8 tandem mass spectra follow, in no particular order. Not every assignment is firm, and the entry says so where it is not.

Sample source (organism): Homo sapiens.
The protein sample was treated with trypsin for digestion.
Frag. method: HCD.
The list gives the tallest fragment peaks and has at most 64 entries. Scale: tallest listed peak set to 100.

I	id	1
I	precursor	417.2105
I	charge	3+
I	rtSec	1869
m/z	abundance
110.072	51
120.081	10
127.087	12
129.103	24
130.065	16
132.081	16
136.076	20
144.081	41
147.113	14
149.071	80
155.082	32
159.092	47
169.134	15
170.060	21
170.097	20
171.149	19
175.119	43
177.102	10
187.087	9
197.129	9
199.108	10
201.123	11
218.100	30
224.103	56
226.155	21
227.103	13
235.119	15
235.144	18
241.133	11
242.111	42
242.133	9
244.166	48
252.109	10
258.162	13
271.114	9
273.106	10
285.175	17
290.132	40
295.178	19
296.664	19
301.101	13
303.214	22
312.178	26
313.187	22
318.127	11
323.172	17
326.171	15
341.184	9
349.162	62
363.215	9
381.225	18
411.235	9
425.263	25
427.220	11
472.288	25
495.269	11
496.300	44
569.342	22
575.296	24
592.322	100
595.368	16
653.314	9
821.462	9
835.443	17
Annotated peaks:
147.113	y1
244.166	y2
381.225	y3
495.269	y4
592.322	y5
296.664	y5 2+
835.443	y8
318.127	b2
129.103	y1-H2O
226.155	y2-H2O
363.215	y3-H2O
575.296	y5-NH3
290.132	a2
341.184	internal-PGSV
349.162	internal-PNH
110.072	imm(H)
159.092	imm(W)
Best hit: WMPGSVPNHPK
Certainty: 0.99
Mods: none
Calculated mass: 1248.6074 Da
Intensity explained: 36%
Bond coverage: 7 of 10
Order not fixed by the main ion series: W1-M2, G4-V6

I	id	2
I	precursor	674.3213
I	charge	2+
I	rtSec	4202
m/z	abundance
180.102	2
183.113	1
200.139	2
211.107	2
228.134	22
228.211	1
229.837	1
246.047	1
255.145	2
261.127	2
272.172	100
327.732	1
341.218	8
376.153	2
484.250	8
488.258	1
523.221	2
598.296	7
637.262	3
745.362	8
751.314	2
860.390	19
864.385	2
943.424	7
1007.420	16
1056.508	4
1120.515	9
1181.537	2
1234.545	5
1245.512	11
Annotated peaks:
272.172	y2
484.250	y4
598.296	y5
745.362	y6
860.390	y7
1007.420	y8
1120.515	y9
1234.545	y10
228.134	b2
341.218	b3
488.258	b4
864.385	b7
255.145	y2-NH3
1056.508	y9-CH4SO
211.107	b2-NH3
943.424	b8-H2O
200.139	a2
261.127	internal-LM(ox)
376.153	internal-LM(ox)D
523.221	internal-LM(ox)DF
Best hit: INLM(ox)DFNPDPR
Certainty: 0.99
Mods: oxidation on M4
Calculated mass: 1346.6289 Da
Intensity explained: 90%
Bond coverage: 8 of 10
Order not fixed by the main ion series: P8-D9, P10-R11

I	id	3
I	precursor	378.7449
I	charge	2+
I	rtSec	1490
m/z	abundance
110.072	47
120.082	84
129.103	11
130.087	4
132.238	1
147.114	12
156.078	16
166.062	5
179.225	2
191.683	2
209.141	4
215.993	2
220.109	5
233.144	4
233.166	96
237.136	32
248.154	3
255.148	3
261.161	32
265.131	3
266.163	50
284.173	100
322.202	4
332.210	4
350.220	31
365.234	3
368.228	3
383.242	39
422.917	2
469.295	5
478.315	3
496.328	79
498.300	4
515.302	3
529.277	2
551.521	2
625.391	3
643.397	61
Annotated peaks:
147.114	y1
284.173	y2
383.242	y3
496.328	y4
643.397	y5
322.202	y5 2+
261.161	b2
129.103	y1-H2O
130.087	y1-NH3
266.163	y2-H2O
365.234	y3-H2O
478.315	y4-H2O
233.166	a2
209.141	internal-VH-CO
237.136	internal-VH
350.220	internal-IVH
110.072	imm(H)
120.082	imm(F)
Best hit: LFIVHK
Certainty: 0.75
Alternatives: LFLVHK (0.15); IFLVHK (0.05)

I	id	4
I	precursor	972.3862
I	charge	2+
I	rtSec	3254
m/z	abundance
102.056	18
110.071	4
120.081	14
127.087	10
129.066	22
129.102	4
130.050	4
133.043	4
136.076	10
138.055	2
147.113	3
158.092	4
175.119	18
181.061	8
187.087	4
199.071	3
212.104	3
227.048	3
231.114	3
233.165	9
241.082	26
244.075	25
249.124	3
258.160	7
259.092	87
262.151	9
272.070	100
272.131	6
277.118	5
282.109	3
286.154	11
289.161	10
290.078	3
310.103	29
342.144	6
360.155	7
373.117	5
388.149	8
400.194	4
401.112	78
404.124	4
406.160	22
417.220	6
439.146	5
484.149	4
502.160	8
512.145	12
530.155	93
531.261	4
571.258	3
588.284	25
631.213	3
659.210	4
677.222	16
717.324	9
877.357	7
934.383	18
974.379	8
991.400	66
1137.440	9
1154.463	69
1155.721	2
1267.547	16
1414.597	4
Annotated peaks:
175.119	y1
289.161	y2
417.220	y3
531.261	y4
588.284	y5
717.324	y6
877.357	y7
934.383	y8
991.400	y9
1154.463	y10
1267.547	y11
272.070	b2
401.112	b3
530.155	b4
677.222	b5
158.092	y1-NH3
400.194	y3-NH3
571.258	y5-NH3
974.379	y9-NH3
1137.440	y10-NH3
512.145	b4-H2O
659.210	b5-H2O
244.075	a2
373.117	a3
502.160	a4
241.082	internal-EE-H2O
249.124	internal-EF-CO
259.092	internal-EE
277.118	internal-EF
290.078	internal-C(cam)E
388.149	internal-EEF-H2O
404.124	internal-GGC(cam)E
406.160	internal-EEF
102.056	imm(E)
120.081	imm(F)
133.043	imm(C(cam))
136.076	imm(Y)
Best hit: (pyro)-QC(cam)EEFIYGGC(cam)EGNQNR
Certainty: 0.99
Mods: cyclisation to pyroglutamate on the N-terminus, carbamidomethylation on C2 and carbamidomethylation on C10
Calculated mass: 1942.7574 Da
Intensity explained: 82%
Bond coverage: 14 of 15
Order not fixed by the main ion series: Q1-C2

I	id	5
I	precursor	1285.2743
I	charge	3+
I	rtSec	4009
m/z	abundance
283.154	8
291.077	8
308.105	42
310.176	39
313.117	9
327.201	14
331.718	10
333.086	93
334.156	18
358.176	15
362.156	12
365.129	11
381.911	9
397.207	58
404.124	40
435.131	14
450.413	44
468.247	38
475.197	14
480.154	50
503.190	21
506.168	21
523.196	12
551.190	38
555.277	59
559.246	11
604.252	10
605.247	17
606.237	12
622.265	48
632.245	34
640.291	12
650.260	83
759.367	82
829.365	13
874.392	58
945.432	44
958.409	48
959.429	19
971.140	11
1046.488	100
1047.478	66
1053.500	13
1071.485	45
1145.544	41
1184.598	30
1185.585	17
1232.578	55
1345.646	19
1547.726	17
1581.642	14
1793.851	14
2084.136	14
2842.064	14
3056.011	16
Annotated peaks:
310.176	y2
397.207	y3
468.247	y4
555.277	y5
759.367	y7
874.392	y8
945.432	y9
1046.488	y10
1145.544	y11
1232.578	y12
1547.726	y15
1793.851	y17
308.105	b2
365.129	b3
480.154	b4
551.190	b5
650.260	b6
632.245	b6-H2O
523.196	a5
622.265	a6
333.086	internal-C(cam)GD
404.124	internal-C(cam)GDA
Best hit: FC(cam)GDAVPGSISSEGNELLVQFVSDLSVTADGFSASYK
Certainty: 0.99
Mods: carbamidomethylation on C2
Calculated mass: 3852.8040 Da
Intensity explained: 63%
Bond coverage: 17 of 36
Order not fixed by the main ion series: F1-C2, P7-Q20, F21-V22, S23-L25, G31-F32, Y36-K37

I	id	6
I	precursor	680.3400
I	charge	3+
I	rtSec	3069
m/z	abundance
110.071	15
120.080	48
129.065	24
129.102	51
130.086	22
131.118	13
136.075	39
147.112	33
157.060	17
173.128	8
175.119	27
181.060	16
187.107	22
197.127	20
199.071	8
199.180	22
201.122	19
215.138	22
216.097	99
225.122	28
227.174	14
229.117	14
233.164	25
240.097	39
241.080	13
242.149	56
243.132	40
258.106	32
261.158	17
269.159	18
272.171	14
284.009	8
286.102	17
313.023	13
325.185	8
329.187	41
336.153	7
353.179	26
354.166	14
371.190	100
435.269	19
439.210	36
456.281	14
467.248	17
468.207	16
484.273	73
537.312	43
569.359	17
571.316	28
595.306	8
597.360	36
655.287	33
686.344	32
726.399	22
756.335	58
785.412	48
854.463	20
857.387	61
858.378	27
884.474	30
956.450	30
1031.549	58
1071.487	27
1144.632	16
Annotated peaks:
147.112	y1
439.210	y3
655.287	y5
756.335	y6
857.387	y7
956.450	y8
1071.487	y9
242.149	b2
371.190	b3
484.273	b4
597.360	b5
726.399	b6
854.463	b7
129.102	y1-H2O
130.086	y1-NH3
225.122	b2-NH3
353.179	b3-H2O
354.166	b3-NH3
467.248	b4-NH3
456.281	a4
569.359	a5
136.075	imm(Y)
Best hit: IQEIIEQLDVTTSEYEK at M+1
Certainty: 0.85
Mods: none
Calculated mass: 2037.0154 Da
Intensity explained: 44%
Bond coverage: 13 of 16
Order not fixed by the main ion series: I1-Q2, S13-E14, Y15-E16

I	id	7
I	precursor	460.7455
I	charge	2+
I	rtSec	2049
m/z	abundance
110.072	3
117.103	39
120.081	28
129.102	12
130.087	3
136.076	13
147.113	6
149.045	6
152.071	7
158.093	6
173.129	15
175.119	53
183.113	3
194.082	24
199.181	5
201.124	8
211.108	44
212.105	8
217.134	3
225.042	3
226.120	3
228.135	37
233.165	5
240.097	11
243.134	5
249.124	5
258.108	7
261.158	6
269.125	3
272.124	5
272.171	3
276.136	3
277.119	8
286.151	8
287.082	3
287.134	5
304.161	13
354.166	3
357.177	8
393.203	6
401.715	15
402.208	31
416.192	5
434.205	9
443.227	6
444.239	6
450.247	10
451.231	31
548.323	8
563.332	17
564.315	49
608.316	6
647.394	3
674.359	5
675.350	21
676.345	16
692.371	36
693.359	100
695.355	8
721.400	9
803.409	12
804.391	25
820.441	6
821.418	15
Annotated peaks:
175.119	y1
304.161	y2
451.231	y3
564.315	y4
693.359	y5
821.418	y6
228.135	b2
357.177	b3
158.093	y1-NH3
286.151	y2-H2O
287.134	y2-NH3
434.205	y3-NH3
675.350	y5-H2O
803.409	y6-H2O
804.391	y6-NH3
402.208	y6-H2O 2+
211.108	b2-NH3
240.097	internal-QE-H2O
243.134	internal-EL
249.124	internal-FQ(deam)-CO
258.108	internal-QE
277.119	internal-FQ(deam)
120.081	imm(F)
Best hit: VQELFQ(deam)R
Certainty: 0.99
Mods: deamidation on Q6
Calculated mass: 919.4763 Da
Intensity explained: 60%
Bond coverage: 6 of 6
Order not fixed by the main ion series: none

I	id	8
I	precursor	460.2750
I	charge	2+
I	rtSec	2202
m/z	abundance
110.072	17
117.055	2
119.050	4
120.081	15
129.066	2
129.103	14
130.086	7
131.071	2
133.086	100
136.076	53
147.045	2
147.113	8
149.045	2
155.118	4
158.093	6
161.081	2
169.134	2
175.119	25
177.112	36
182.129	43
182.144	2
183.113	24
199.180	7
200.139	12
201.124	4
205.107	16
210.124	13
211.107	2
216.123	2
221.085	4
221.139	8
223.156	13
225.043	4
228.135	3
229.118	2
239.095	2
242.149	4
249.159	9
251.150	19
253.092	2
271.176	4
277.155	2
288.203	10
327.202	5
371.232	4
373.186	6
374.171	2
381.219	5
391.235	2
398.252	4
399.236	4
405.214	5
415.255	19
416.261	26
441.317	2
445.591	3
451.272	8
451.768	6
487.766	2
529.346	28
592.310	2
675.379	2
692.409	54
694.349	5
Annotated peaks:
175.119	y1
288.203	y2
416.261	y3
529.346	y4
692.409	y5
228.135	b2
158.093	y1-NH3
271.176	y2-NH3
398.252	y3-H2O
399.236	y3-NH3
675.379	y5-NH3
210.124	b2-H2O
211.107	b2-NH3
373.186	b3-H2O
374.171	b3-NH3
200.139	a2
405.214	internal-YLQ
136.076	imm(Y)
Best hit: QVYLQIR
Certainty: 0.90
Mods: none
Calculated mass: 918.5287 Da
Intensity explained: 36%
Bond coverage: 5 of 6
Order not fixed by the main ion series: Q1-V2